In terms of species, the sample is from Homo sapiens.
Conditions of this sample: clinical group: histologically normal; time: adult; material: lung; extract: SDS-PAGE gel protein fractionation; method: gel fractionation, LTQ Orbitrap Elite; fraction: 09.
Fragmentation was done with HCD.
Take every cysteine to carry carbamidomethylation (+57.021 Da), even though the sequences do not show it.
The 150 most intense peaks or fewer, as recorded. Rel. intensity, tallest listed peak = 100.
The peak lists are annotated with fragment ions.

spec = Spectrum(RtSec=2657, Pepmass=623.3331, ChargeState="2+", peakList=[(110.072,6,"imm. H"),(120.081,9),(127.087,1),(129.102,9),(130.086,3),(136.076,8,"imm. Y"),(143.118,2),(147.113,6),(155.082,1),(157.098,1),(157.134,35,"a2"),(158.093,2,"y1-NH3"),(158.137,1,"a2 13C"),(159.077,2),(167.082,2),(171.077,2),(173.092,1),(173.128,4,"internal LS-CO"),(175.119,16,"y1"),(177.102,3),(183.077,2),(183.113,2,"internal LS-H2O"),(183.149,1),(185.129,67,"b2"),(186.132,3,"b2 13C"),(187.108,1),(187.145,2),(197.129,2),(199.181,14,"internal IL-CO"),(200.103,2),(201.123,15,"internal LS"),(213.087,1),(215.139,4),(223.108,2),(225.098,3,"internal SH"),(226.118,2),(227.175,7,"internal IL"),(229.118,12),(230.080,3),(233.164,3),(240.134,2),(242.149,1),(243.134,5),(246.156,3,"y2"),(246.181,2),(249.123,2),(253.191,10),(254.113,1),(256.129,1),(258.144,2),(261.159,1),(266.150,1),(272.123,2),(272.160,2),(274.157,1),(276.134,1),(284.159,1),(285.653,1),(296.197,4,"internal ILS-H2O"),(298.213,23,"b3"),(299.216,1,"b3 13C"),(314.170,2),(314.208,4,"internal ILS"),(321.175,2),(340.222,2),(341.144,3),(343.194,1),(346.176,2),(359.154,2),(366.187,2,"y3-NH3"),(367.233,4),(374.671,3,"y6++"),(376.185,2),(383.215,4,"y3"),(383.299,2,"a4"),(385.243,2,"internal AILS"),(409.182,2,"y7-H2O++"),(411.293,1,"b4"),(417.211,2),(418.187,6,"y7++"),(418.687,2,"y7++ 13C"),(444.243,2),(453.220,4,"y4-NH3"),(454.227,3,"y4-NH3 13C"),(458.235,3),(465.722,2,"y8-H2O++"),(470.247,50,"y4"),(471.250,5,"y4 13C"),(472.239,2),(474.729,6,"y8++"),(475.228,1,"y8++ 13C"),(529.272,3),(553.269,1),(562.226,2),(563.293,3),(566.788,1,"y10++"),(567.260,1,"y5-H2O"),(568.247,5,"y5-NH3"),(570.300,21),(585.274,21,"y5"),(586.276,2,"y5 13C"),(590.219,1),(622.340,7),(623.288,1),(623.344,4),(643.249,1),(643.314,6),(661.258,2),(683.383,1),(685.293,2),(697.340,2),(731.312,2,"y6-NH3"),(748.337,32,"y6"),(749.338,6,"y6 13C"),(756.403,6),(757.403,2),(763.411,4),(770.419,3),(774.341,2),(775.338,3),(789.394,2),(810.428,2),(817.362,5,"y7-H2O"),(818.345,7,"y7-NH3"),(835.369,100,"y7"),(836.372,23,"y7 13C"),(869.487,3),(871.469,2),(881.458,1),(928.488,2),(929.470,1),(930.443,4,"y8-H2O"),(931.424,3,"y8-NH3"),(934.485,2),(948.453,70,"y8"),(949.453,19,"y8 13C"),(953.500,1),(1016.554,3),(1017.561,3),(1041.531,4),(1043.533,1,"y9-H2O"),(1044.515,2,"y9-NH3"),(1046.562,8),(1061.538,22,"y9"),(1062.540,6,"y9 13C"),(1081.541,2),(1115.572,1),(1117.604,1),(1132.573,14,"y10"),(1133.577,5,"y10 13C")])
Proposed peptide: IAILSYN[+0.9840]SHAR - 99%
Mods: deamidation on N7
Elemental formula: C55H88N16O17
Calculated mass: 1244.6513 Da
Matched intensity: 72%
Bond coverage: 10 of 10
Precursor neutral mass: 1244.652 Da
Stretches of unproven order: none